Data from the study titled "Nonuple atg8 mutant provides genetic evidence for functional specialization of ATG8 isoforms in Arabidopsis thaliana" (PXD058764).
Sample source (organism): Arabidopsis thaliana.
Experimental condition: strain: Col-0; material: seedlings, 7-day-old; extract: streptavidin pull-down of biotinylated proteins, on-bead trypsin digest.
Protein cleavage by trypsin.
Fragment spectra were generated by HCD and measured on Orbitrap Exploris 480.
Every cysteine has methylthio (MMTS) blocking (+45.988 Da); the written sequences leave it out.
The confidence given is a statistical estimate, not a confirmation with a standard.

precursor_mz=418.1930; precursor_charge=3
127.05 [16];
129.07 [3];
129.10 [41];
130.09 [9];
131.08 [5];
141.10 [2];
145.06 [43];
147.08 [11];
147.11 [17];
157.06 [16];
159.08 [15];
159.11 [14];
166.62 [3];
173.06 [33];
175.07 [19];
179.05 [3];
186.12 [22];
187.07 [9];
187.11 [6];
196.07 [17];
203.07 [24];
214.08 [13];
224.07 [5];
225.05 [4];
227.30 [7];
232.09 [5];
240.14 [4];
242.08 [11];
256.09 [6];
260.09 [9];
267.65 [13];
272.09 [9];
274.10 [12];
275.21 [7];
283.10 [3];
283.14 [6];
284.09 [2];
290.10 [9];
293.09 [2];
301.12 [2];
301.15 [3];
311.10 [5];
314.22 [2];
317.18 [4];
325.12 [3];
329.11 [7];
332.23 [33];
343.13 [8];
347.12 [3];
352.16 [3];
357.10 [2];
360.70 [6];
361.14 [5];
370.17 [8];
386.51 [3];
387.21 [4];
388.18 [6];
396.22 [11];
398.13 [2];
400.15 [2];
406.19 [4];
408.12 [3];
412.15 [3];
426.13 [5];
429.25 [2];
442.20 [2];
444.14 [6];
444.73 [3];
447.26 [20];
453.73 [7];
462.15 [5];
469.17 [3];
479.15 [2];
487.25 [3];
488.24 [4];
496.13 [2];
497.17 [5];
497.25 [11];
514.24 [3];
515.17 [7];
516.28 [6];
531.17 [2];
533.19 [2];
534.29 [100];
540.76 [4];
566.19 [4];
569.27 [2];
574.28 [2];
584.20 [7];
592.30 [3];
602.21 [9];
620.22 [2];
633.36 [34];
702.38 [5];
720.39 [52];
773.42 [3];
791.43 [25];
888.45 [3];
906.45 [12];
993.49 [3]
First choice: DGSSDASVSDGKK 99%
Theoretical neutral mass: 1251.5579 Da; Explained intensity: 81%; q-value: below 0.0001; Specificity: one end was not made by the enzyme
Ions assigned: 147.11 = y1 | 275.21 = y2 | 332.23 = y3 | 166.62 = y3^2 | 447.26 = y4 | 534.29 = y5 | 267.65 = y5^2 | 633.36 = y6 | 317.18 = y6^2 | 720.39 = y7 | 360.70 = y7^2 | 791.43 = y8 | 396.22 = y8^2 | 906.45 = y9 | 453.73 = y9^2 | 993.49 = y10 | 497.25 = y10^2 | 540.76 = y11^2 | 569.27 = y12^2 | 173.06 = b2 | 260.09 = b3 | 347.12 = b4 | 462.15 = b5 | 533.19 = b6 | 620.22 = b7 | 129.10 = y1-H2O | 130.09 = y1-NH3 | 314.22 = y3-H2O | 429.25 = y4-H2O | 516.28 = y5-H2O | 702.38 = y7-H2O | 773.42 = y8-H2O | 387.21 = y8-H2O^2 | 888.45 = y9-H2O | 444.73 = y9-H2O^2 | 488.24 = y10-H2O^2 | 242.08 = b3-H2O | 329.11 = b4-H2O | 444.14 = b5-H2O | 515.17 = b6-H2O | 602.21 = b7-H2O | 145.06 = a2 | 232.09 = a3 | 131.08 = int(AS-CO) | 147.08 = int(SS-CO) | 157.06 = int(SS-H2O) | 159.08 = int(AS) | 159.11 = int(SV-CO) | 175.07 = int(SS) | 186.12 = int(GK) | 187.07 = int(DA) | 187.11 = int(SV) | 203.07 = int(SD) | 256.09 = int(SDA-H2O) | 272.09 = int(SSD-H2O) | 274.10 = int(SDA) | 290.10 = int(SSD) | 301.15 = int(DGK) | 361.14 = int(SSDA) | 388.18 = int(SDGK)